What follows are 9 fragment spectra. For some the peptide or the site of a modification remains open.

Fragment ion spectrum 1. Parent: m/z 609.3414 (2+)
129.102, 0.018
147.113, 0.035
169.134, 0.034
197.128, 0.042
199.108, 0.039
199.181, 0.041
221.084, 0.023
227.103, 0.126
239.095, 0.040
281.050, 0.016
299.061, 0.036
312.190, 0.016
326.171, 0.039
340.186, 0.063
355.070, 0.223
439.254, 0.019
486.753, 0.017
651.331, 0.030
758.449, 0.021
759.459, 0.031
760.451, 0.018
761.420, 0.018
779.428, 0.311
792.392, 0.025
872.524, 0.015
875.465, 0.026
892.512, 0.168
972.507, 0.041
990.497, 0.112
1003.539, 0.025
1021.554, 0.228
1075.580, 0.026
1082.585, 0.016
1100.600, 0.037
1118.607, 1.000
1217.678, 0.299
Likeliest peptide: VPELPLVVSDK, carrying a sodium ion in place of a proton (+21.982 Da) at an undetermined site, probability 90%
Matched peaks:
129.102, 0.018 (y1-H2O)
147.113, 0.035 (y1)
169.134, 0.034 (a2)
197.128, 0.042 (b2)
199.108, 0.039 (PE-CO internal)
199.181, 0.041 (none)
221.084, 0.023 (none)
227.103, 0.126 (PE internal)
239.095, 0.040 (none)
281.050, 0.016 (none)
299.061, 0.036 (none)
312.190, 0.016 (none)
326.171, 0.039 (b3)
340.186, 0.063 (PEL internal)
355.070, 0.223 (none)
439.254, 0.019 (b4)
486.753, 0.017 (none)
651.331, 0.030 (none)
758.449, 0.021 (none)
759.459, 0.031 (none)
760.451, 0.018 (none)
761.420, 0.018 (y7-H2O)
779.428, 0.311 (y7)
792.392, 0.025 (none)
872.524, 0.015 (none)
875.465, 0.026 (none)
892.512, 0.168 (y8)
972.507, 0.041 (none)
990.497, 0.112 (none)
1003.539, 0.025 (y9-H2O)
1021.554, 0.228 (y9)
1075.580, 0.026 (none)
1082.585, 0.016 (none)
1100.600, 0.037 (y10-H2O)
1118.607, 1.000 (y10)
1217.678, 0.299 (prec)

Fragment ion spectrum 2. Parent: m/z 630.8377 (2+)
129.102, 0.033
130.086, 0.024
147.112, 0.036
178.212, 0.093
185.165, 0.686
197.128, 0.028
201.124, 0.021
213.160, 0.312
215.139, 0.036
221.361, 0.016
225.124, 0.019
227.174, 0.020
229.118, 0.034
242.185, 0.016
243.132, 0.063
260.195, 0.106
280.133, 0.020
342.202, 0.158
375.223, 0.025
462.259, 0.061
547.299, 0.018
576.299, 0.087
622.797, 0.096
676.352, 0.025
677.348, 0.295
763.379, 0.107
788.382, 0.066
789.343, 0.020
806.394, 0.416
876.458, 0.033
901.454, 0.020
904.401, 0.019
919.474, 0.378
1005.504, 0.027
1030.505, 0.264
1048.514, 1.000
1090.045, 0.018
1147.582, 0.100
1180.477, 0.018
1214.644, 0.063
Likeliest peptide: LVELETNSDLK, probability 99%
Matched peaks:
129.102, 0.033 (y1-H2O)
130.086, 0.024 (y1-NH3)
147.112, 0.036 (y1)
178.212, 0.093 (none)
185.165, 0.686 (a2)
197.128, 0.028 (none)
201.124, 0.021 (VE-CO internal)
213.160, 0.312 (b2)
215.139, 0.036 (EL-CO internal)
221.361, 0.016 (none)
225.124, 0.019 (EL-H2O internal)
227.174, 0.020 (none)
229.118, 0.034 (VE internal)
242.185, 0.016 (y2-H2O)
243.132, 0.063 (EL internal)
260.195, 0.106 (y2)
280.133, 0.020 (none)
342.202, 0.158 (b3)
375.223, 0.025 (y3)
462.259, 0.061 (y4)
547.299, 0.018 (none)
576.299, 0.087 (y5)
622.797, 0.096 (none)
676.352, 0.025 (none)
677.348, 0.295 (y6)
763.379, 0.107 (none)
788.382, 0.066 (y7-H2O)
789.343, 0.020 (none)
806.394, 0.416 (y7)
876.458, 0.033 (none)
901.454, 0.020 (y8-H2O)
904.401, 0.019 (none)
919.474, 0.378 (y8)
1005.504, 0.027 (none)
1030.505, 0.264 (y9-H2O)
1048.514, 1.000 (y9)
1090.045, 0.018 (none)
1147.582, 0.100 (y10)
1180.477, 0.018 (none)
1214.644, 0.063 (none)

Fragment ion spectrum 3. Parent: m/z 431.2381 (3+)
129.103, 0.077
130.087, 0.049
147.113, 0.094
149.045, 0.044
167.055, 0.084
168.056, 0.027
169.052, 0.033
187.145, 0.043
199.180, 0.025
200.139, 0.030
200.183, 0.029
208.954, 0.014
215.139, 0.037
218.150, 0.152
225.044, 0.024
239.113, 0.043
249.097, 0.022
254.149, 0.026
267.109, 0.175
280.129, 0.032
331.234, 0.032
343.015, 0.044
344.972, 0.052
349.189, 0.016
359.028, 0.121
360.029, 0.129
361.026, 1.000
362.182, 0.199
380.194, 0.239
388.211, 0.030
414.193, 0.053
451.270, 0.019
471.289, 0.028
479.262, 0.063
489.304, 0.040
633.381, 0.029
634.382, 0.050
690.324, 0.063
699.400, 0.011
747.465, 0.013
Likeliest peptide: HELVNN[Ammonia-loss]LGTIAK, probability 50% / HELVN[Ammonia-loss]NLGTIAK, probability 25%
Localization is not certain.
Matched peaks (first sequence):
129.103, 0.077 (y1-H2O)
130.087, 0.049 (y1-NH3)
147.113, 0.094 (y1)
149.045, 0.044 (none)
167.055, 0.084 (none)
168.056, 0.027 (none)
169.052, 0.033 (none)
187.145, 0.043 (none)
199.180, 0.025 (none)
200.139, 0.030 (y2-H2O)
200.183, 0.029 (none)
208.954, 0.014 (none)
215.139, 0.037 (none)
218.150, 0.152 (y2)
225.044, 0.024 (none)
239.113, 0.043 (a2)
249.097, 0.022 (b2-H2O)
254.149, 0.026 (none)
267.109, 0.175 (b2)
280.129, 0.032 (none)
331.234, 0.032 (y3)
343.015, 0.044 (none)
344.972, 0.052 (none)
349.189, 0.016 (none)
359.028, 0.121 (none)
360.029, 0.129 (none)
361.026, 1.000 (none)
362.182, 0.199 (b3-H2O)
380.194, 0.239 (b3)
388.211, 0.030 (none)
414.193, 0.053 (none)
451.270, 0.019 (a4)
471.289, 0.028 (y5-H2O)
479.262, 0.063 (b4)
489.304, 0.040 (y5)
633.381, 0.029 (none)
634.382, 0.050 (none)
690.324, 0.063 (b6)
699.400, 0.011 (y7)
747.465, 0.013 (none)

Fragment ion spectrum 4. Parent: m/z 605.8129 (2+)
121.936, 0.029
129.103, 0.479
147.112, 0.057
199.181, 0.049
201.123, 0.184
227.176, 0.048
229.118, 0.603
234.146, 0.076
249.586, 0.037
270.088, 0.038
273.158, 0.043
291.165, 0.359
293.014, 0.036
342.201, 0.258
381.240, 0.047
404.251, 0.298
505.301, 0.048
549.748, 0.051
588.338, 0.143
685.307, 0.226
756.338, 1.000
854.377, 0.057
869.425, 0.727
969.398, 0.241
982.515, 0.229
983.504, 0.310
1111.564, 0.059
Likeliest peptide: VEIIAND[Dehydrated]QGNR, probability 80%
Matched peaks:
121.936, 0.029 (none)
129.103, 0.479 (none)
147.112, 0.057 (none)
199.181, 0.049 (II-CO internal)
201.123, 0.184 (a2)
227.176, 0.048 (II internal)
229.118, 0.603 (b2)
234.146, 0.076 (none)
249.586, 0.037 (none)
270.088, 0.038 (none)
273.158, 0.043 (none)
291.165, 0.359 (none)
293.014, 0.036 (none)
342.201, 0.258 (b3)
381.240, 0.047 (none)
404.251, 0.298 (none)
505.301, 0.048 (none)
549.748, 0.051 (none)
588.338, 0.143 (none)
685.307, 0.226 (y6)
756.338, 1.000 (y7)
854.377, 0.057 (none)
869.425, 0.727 (y8)
969.398, 0.241 (none)
982.515, 0.229 (y9)
983.504, 0.310 (none)
1111.564, 0.059 (y10)

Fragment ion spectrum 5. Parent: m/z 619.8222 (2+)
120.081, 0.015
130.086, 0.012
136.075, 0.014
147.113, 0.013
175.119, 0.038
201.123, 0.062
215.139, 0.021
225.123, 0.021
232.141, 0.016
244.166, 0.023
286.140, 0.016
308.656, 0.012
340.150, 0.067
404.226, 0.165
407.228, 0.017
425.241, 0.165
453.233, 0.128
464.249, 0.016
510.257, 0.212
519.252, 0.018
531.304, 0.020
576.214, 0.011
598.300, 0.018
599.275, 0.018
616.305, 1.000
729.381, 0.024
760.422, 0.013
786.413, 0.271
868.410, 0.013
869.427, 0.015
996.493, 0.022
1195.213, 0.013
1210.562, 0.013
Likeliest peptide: EID[Dehydrated]IGIPDATGR, probability 75% / E[Dehydrated]IDIGIPDATGR, probability 10%
Localization is not certain.
Matched peaks (first sequence):
120.081, 0.015 (none)
130.086, 0.012 (none)
136.075, 0.014 (none)
147.113, 0.013 (none)
175.119, 0.038 (y1)
201.123, 0.062 (none)
215.139, 0.021 (a2)
225.123, 0.021 (b2-H2O)
232.141, 0.016 (y2)
244.166, 0.023 (none)
286.140, 0.016 (none)
308.656, 0.012 (y6++)
340.150, 0.067 (b3)
404.226, 0.165 (y4)
407.228, 0.017 (none)
425.241, 0.165 (a4)
453.233, 0.128 (b4)
464.249, 0.016 (none)
510.257, 0.212 (b5)
519.252, 0.018 (y5)
531.304, 0.020 (none)
576.214, 0.011 (none)
598.300, 0.018 (y6-H2O)
599.275, 0.018 (y6-NH3)
616.305, 1.000 (y6)
729.381, 0.024 (y7)
760.422, 0.013 (none)
786.413, 0.271 (y8)
868.410, 0.013 (none)
869.427, 0.015 (none)
996.493, 0.022 (none)
1195.213, 0.013 (none)
1210.562, 0.013 (none)

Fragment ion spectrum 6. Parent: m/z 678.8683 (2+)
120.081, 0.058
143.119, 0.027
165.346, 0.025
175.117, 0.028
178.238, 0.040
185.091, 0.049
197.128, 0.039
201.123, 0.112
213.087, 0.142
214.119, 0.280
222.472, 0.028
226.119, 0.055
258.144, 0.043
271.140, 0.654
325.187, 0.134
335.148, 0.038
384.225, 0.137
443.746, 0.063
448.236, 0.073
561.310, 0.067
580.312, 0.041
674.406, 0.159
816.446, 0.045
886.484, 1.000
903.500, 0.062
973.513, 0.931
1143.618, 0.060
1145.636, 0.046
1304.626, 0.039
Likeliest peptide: [Carbamyl]-GLGLSPDLILC[Carbamidomethyl]R, probability 90%
Matched peaks:
120.081, 0.058 (none)
143.119, 0.027 (none)
165.346, 0.025 (none)
175.117, 0.028 (y1)
178.238, 0.040 (none)
185.091, 0.049 (SP internal)
197.128, 0.039 (none)
201.123, 0.112 (LS internal)
213.087, 0.142 (PD internal)
214.119, 0.280 (b2)
222.472, 0.028 (none)
226.119, 0.055 (none)
258.144, 0.043 (GLS internal)
271.140, 0.654 (b3)
325.187, 0.134 (none)
335.148, 0.038 (y2)
384.225, 0.137 (b4)
443.746, 0.063 (y7++)
448.236, 0.073 (y3)
561.310, 0.067 (y4)
580.312, 0.041 (none)
674.406, 0.159 (y5)
816.446, 0.045 (none)
886.484, 1.000 (y7)
903.500, 0.062 (none)
973.513, 0.931 (y8)
1143.618, 0.060 (y10)
1145.636, 0.046 (none)
1304.626, 0.039 (none)

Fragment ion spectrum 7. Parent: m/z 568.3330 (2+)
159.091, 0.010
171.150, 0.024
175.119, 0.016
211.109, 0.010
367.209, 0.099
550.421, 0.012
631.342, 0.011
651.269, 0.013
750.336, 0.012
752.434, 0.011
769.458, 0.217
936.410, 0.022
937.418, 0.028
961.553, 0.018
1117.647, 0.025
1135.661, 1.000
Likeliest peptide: IN[Ammonia-loss]RPPLSLSR, probability 40%
Matched peaks:
159.091, 0.010 (none)
171.150, 0.024 (none)
175.119, 0.016 (y1)
211.109, 0.010 (b2)
367.209, 0.099 (b3)
550.421, 0.012 (none)
631.342, 0.011 (none)
651.269, 0.013 (none)
750.336, 0.012 (none)
752.434, 0.011 (y7-NH3)
769.458, 0.217 (y7)
936.410, 0.022 (none)
937.418, 0.028 (none)
961.553, 0.018 (b9)
1117.647, 0.025 (none)
1135.661, 1.000 (prec)

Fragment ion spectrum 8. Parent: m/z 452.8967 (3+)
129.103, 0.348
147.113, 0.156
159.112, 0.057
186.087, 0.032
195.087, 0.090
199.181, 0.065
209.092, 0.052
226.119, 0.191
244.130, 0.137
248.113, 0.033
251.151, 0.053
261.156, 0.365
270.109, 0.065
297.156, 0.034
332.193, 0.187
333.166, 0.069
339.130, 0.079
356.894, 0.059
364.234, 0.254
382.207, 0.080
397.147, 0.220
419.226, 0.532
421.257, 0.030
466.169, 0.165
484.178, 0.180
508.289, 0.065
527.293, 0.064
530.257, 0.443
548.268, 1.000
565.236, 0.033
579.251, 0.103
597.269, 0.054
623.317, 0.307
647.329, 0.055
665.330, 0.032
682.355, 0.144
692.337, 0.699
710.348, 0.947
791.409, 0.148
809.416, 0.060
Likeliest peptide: IIHGSDSVESANK, probability 99%
Matched peaks:
129.103, 0.348 (y1-H2O)
147.113, 0.156 (y1)
159.112, 0.057 (none)
186.087, 0.032 (AN internal)
195.087, 0.090 (HG internal)
199.181, 0.065 (a2)
209.092, 0.052 (none)
226.119, 0.191 (none)
244.130, 0.137 (y2-NH3)
248.113, 0.033 (none)
251.151, 0.053 (IH internal)
261.156, 0.365 (y2)
270.109, 0.065 (none)
297.156, 0.034 (none)
332.193, 0.187 (y3)
333.166, 0.069 (none)
339.130, 0.079 (none)
356.894, 0.059 (none)
364.234, 0.254 (b3)
382.207, 0.080 (none)
397.147, 0.220 (HGSD internal)
419.226, 0.532 (y4)
421.257, 0.030 (b4)
466.169, 0.165 (none)
484.178, 0.180 (none)
508.289, 0.065 (b5)
527.293, 0.064 (none)
530.257, 0.443 (y5-H2O)
548.268, 1.000 (y5)
565.236, 0.033 (none)
579.251, 0.103 (none)
597.269, 0.054 (none)
623.317, 0.307 (b6)
647.329, 0.055 (none)
665.330, 0.032 (none)
682.355, 0.144 (a7)
692.337, 0.699 (b7-H2O)
710.348, 0.947 (b7)
791.409, 0.148 (b8-H2O)
809.416, 0.060 (b8)

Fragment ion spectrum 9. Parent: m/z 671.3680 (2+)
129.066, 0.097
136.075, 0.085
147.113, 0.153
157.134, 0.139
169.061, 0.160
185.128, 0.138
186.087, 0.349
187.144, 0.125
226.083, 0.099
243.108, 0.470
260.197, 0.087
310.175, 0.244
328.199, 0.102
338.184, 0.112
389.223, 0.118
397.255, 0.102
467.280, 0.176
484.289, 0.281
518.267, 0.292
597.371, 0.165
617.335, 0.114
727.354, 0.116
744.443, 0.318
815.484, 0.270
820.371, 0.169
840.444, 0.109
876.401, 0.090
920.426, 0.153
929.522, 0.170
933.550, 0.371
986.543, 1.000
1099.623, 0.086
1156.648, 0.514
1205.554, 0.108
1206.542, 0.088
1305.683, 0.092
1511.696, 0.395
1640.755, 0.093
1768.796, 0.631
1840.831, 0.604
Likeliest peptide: GQGLGNAFLSHIK, probability 99%
Matched peaks:
129.066, 0.097 (none)
136.075, 0.085 (none)
147.113, 0.153 (y1)
157.134, 0.139 (none)
169.061, 0.160 (b2-NH3)
185.128, 0.138 (none)
186.087, 0.349 (b2)
187.144, 0.125 (none)
226.083, 0.099 (b3-NH3)
243.108, 0.470 (b3)
260.197, 0.087 (y2)
310.175, 0.244 (none)
328.199, 0.102 (none)
338.184, 0.112 (b4-H2O)
389.223, 0.118 (none)
397.255, 0.102 (y3)
467.280, 0.176 (none)
484.289, 0.281 (y4)
518.267, 0.292 (none)
597.371, 0.165 (y5)
617.335, 0.114 (none)
727.354, 0.116 (b8-H2O)
744.443, 0.318 (y6)
815.484, 0.270 (y7)
820.371, 0.169 (none)
840.444, 0.109 (b9-H2O)
876.401, 0.090 (none)
920.426, 0.153 (none)
929.522, 0.170 (y8)
933.550, 0.371 (none)
986.543, 1.000 (y9)
1099.623, 0.086 (y10)
1156.648, 0.514 (y11)
1205.554, 0.108 (none)
1206.542, 0.088 (none)
1305.683, 0.092 (none)
1511.696, 0.395 (none)
1640.755, 0.093 (none)
1768.796, 0.631 (none)
1840.831, 0.604 (none)

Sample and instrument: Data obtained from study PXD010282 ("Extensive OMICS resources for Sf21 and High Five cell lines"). Organisms in this study: Spodoptera frugiperda and Trichoplusia ni. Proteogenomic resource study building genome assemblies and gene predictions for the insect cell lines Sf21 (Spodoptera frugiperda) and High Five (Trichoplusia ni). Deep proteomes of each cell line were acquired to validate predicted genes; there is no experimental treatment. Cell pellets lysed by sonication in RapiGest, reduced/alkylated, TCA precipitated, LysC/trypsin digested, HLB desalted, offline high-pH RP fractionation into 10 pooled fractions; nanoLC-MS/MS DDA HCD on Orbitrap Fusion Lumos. Enzyme used for proteolysis: trypsin. Peaks come from MaxQuant's processed lists, in which most multiply charged fragments are given as 1+.